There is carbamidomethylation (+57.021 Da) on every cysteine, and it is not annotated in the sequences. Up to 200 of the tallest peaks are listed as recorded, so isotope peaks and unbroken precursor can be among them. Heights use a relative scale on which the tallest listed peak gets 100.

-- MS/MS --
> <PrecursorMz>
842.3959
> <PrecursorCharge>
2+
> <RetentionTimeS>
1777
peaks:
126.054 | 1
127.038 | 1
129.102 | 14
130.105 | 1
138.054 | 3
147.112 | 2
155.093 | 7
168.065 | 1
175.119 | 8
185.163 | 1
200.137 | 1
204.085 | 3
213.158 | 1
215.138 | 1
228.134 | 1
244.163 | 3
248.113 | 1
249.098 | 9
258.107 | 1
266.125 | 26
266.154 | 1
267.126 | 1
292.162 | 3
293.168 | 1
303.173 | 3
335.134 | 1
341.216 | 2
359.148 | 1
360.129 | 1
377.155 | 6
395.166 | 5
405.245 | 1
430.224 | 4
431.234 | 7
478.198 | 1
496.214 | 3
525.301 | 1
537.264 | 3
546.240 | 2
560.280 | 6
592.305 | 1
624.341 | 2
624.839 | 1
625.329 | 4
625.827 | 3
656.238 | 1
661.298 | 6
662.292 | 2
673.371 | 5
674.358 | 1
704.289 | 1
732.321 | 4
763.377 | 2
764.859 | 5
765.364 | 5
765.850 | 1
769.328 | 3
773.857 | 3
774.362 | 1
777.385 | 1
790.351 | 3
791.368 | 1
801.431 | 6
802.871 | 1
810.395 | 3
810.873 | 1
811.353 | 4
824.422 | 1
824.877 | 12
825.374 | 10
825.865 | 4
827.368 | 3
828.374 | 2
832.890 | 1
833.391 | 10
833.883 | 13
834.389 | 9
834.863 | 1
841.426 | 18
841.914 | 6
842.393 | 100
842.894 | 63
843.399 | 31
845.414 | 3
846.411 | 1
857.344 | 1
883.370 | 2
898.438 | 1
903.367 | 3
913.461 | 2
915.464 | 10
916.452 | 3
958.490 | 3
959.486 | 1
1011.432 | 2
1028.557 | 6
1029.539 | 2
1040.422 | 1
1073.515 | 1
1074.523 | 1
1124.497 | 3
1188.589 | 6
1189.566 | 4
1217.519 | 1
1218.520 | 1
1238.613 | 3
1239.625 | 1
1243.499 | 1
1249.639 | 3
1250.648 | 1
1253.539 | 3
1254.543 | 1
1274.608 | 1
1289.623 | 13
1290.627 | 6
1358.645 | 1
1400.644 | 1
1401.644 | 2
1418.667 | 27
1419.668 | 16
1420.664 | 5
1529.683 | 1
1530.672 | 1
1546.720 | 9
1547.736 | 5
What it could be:
  HQETCLNQLEQQR - very strong, 99%
Modifications: only the fixed ones
Elemental formula: C67H110N24O25S
Calculated mass: 1682.7795 Da
Precursor error: -1.3 ppm
Matched intensity: 69%
Backbone bonds with an ion: 12 of 12
Residues whose order the peaks leave open: none
Identified fragments:
mz,ion
175.119,y1
200.137,int LN-CO
228.134,int LN
248.113,b2-H2O
249.098,b2-NH3
258.107,int QE
266.125,b2
267.126,b2 iso1
303.173,y2
377.155,b3-H2O
395.166,b3
431.234,y3
478.198,b4-H2O
496.214,b4
560.280,y4
656.238,b5
673.371,y5
764.859,y12-H2O++
765.364,y12-H2O++ iso1
769.328,b6
773.857,y12++
774.362,y12++ iso1
801.431,y6
833.391,prec-H2O++
833.883,prec-NH3++
834.389,prec-NH3++ iso1
842.393,prec++
842.894,prec++ iso1
843.399,prec++ iso2
883.370,b7
898.438,y7-NH3
915.464,y7
1011.432,b8
1028.557,y8
1124.497,b9
1188.589,y9
1253.539,b10
1254.543,b10 iso1
1289.623,y10
1290.627,y10 iso1
1400.644,y11-H2O
1401.644,y11-NH3
1418.667,y11
1419.668,y11 iso1
1420.664,y11 iso2
1529.683,y12-NH3
1546.720,y12
1547.736,y12 iso1

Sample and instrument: Organism: Nasonia vitripennis. The proteins were cleaved with trypsin. Instrument for these spectra: Q Exactive HF.